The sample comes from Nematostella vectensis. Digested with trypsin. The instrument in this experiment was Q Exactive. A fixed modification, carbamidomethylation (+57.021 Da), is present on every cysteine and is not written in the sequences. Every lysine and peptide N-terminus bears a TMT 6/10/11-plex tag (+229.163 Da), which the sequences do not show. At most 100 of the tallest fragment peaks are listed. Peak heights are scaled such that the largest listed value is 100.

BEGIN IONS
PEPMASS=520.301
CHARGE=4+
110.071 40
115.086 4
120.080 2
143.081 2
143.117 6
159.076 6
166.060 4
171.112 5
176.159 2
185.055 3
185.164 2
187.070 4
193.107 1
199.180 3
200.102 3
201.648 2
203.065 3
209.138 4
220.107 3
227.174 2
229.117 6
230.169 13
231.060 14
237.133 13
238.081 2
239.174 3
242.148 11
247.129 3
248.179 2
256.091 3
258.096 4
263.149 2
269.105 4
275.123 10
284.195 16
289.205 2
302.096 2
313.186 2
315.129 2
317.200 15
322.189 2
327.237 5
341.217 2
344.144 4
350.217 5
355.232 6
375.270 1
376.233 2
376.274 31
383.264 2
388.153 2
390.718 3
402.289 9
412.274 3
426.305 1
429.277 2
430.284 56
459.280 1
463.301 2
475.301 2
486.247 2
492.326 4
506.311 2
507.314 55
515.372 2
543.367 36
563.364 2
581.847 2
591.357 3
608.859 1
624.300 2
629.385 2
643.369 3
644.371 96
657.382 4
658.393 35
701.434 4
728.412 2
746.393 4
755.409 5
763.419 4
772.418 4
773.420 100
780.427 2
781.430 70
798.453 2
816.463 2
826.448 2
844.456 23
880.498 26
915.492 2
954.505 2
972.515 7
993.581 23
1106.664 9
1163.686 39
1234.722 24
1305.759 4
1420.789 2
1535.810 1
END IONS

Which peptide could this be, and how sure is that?
SILDDAAGLIVHHMK 99%

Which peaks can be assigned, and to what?
110.071 = Imm-H, 115.086 = int. AA-CO, 143.081 = int. AA, 143.117 = int. GL-CO, 159.076 = int. DA-CO, 171.112 = int. GL, 187.070 = int. DA, 199.180 = int. IL-CO, 200.102 = int. AAG, 203.065 = int. DD-CO, 209.138 = int. VH-CO, 227.174 = int. IL, 229.117 = int. LD, 230.169 = cleaved tag, 231.060 = int. DD, 237.133 = int. VH, 242.148 = int. AGL, 247.129 = int. HH-CO, 269.105 = int. HM, 275.123 = int. HH, 284.195 = int. GLI, 289.205 = a1, 302.096 = int. DDA, 313.186 = int. AAGL, 315.129 = int. DAAG, 317.200 = b1, 344.144 = int. LDD, 350.217 = int. IVH, 355.232 = int. AGLI, 376.274 = y1, 383.264 = int. GLIV, 402.289 = a2, 412.274 = b2-H2O, 430.284 = b2, 463.301 = int. LIVH, 507.314 = y2, 515.372 = a3, 543.367 = b3, 644.371 = y3, 658.393 = b4, 755.409 = b5-H2O, 763.419 = y4-H2O, 773.420 = b5, 781.430 = y4, 816.463 = a6, 826.448 = b6-H2O, 844.456 = b6, 880.498 = y5, 915.492 = b7, 954.505 = b8-H2O, 972.515 = b8, 993.581 = y6, 1106.664 = y7, 1163.686 = y8, 1234.722 = y9, 1305.759 = y10, 1420.789 = y11, 1535.810 = y12